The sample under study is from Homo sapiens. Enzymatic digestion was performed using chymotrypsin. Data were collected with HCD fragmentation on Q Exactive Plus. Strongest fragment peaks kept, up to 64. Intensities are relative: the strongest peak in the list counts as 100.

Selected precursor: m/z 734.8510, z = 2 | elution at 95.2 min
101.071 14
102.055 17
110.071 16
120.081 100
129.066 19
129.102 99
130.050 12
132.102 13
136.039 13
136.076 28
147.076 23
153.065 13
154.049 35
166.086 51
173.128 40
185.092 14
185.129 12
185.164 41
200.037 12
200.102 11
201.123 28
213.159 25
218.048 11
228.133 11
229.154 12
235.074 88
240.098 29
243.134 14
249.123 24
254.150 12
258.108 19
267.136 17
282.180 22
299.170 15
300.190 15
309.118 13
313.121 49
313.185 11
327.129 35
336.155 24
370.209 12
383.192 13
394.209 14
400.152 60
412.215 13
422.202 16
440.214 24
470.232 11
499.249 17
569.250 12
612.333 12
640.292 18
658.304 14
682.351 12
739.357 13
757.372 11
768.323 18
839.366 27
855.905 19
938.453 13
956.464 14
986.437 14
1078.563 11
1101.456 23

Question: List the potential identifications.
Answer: EQSIEAVQAISM[+15.9949]F (0.99)

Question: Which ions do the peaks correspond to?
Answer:
| m/z | ion |
|---|---|
| 166.086 | y1 +F |
| 313.121 | y2 +M[+15.9949] |
| 400.152 | y3 +S |
| 258.108 | b2 +EQ |
| 658.304 | b6 |
| 757.372 | b7 +V |
| 956.464 | b9 +QA |
| 249.123 | y2-CH4SO |
| 336.155 | y3-CH4SO |
| 240.098 | b2-H2O |
| 327.129 | b3-H2O |
| 440.214 | b4-H2O |
| 569.250 | b5-H2O |
| 640.292 | b6-H2O |
| 739.357 | b7-H2O |
| 938.453 | b9-H2O |
| 102.055 | a1 |
| 299.170 | internal AVQ |
| 313.185 | internal QAI |
| 370.209 | internal AVQA |
| 101.071 | imm Q |
| 120.081 | imm F |

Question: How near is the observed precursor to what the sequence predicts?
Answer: The theoretical m/z is 734.8530, which gives an error of -2.8 ppm.

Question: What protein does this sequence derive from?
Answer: Heterogeneous nuclear ribonucleoprotein M (HNRNPM, P52272), residues 252 to 264.

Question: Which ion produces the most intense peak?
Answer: The annotation at m/z 120.081 is imm F, which stands for the immonium ion of phenylalanine.